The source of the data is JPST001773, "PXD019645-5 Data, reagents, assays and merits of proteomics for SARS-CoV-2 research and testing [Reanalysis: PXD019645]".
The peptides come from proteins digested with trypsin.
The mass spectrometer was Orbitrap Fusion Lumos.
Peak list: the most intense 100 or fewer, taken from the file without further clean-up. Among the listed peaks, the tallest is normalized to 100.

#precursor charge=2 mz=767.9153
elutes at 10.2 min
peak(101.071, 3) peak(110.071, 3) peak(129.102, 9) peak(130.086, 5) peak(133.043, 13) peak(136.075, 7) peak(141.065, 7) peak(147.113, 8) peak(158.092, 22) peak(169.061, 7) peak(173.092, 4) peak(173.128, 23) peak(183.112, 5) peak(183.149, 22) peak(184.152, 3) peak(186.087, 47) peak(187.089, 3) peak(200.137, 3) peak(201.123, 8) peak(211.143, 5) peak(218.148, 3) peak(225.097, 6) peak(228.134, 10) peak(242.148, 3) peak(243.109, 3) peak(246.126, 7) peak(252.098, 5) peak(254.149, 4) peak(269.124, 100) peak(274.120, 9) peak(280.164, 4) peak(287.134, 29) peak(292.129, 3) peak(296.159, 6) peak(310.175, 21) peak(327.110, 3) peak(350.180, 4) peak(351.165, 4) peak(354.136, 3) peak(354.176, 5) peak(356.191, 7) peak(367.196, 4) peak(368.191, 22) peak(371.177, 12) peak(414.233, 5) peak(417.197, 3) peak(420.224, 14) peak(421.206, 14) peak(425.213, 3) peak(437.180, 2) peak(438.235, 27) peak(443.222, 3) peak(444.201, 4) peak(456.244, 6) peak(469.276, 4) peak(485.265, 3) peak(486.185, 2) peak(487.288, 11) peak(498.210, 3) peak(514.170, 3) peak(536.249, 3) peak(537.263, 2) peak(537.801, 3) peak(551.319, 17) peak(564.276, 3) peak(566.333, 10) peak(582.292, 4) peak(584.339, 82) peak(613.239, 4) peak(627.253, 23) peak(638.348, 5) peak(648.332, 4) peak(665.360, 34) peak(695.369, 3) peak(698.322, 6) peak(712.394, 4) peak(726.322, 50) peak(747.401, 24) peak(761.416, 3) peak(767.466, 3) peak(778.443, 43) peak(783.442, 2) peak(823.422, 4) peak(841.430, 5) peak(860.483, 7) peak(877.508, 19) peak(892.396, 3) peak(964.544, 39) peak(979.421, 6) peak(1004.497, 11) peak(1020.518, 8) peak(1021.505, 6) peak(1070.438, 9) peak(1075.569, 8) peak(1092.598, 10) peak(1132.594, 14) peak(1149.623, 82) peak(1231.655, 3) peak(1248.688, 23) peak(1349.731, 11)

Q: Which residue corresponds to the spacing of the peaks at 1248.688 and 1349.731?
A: Observed 101.043, residue mass 101.048, matched to threonine (T).

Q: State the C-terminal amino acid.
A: Lysine, K.

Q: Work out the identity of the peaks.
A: y1 +K (147.113), y2 +Y (310.175), y3 +Q (438.235), y4 +I (551.319), y5 +N (665.360), y6 +L (778.443), y7 +V (877.508), y8 +S (964.544), y9 +Q (1092.598), y10 +G (1149.623), y11 +V (1248.688), y12 +T (1349.731), b2 +NA (186.087), b3 +T (287.134), b5 +VG (443.222), y1-H2O (129.102), y1-NH3 (130.086), y3-H2O (420.224), y3-NH3 (421.206), y5-NH3 (648.332), y6-NH3 (761.416), y7-NH3 (860.483), y9-NH3 (1075.569), y9-H2O++ (537.801), y10-NH3 (1132.594), y11-NH3 (1231.655), b2-NH3 (169.061), b3-H2O (269.124), b4-H2O (368.191), b5-H2O (425.213), a2 (158.092), internal-AT (173.092), internal-TV-CO (173.128), internal-TV-H2O (183.112), internal-LN-CO (200.137), internal-TV (201.123), internal-LN (228.134), internal-IQ (242.148), internal-QY (292.129), internal-NIQ (356.191), internal-SVLN (414.233), internal-LNIQ (469.276), imm. Q (101.071), imm. Y (136.075), b2 M+1 (187.089)

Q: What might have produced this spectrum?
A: NATVGQSVLNIQYK
P(correct): 0.99
Alternatives: none

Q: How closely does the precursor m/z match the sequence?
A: The error is +0.6 ppm, given a calculated m/z of 767.9148.

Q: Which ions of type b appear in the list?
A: b2, b3 and b5.